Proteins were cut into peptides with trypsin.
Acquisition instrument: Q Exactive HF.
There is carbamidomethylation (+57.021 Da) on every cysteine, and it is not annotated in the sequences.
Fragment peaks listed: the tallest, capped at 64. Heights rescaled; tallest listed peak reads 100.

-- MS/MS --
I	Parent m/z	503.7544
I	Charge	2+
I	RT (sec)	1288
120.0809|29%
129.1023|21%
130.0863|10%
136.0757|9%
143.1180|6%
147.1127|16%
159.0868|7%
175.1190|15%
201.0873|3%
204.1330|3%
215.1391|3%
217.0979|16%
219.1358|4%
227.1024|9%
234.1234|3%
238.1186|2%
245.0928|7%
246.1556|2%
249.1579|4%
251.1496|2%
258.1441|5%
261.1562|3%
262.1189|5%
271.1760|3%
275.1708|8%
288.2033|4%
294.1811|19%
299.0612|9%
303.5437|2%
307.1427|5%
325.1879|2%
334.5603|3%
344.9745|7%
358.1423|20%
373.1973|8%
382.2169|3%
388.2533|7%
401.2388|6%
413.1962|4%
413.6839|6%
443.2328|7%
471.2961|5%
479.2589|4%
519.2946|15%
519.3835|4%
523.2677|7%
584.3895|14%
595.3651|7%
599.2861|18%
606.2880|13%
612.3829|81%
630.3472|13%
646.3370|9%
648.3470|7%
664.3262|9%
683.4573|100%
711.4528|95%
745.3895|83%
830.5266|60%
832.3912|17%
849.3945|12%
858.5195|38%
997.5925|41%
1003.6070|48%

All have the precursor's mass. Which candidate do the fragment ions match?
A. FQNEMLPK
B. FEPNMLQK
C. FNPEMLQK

C, peptide FNPEMLQK.

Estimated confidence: almost certain
Matched peaks:
- imm F, 120.0809
- y1-H2O, 129.1023
- y1-NH3, 130.0863
- y1, 147.1127
- a2, 234.1234
- b2-NH3, 245.0928
- y2-NH3, 258.1441
- b2, 262.1189
- y2, 275.1708
- internal-PEM, 358.1423
- y6 2+, 373.1973
- y3, 388.2533
- y4, 519.2946
- internal-PEMLQ, 599.2861
- y5, 648.3470
- y6, 745.3895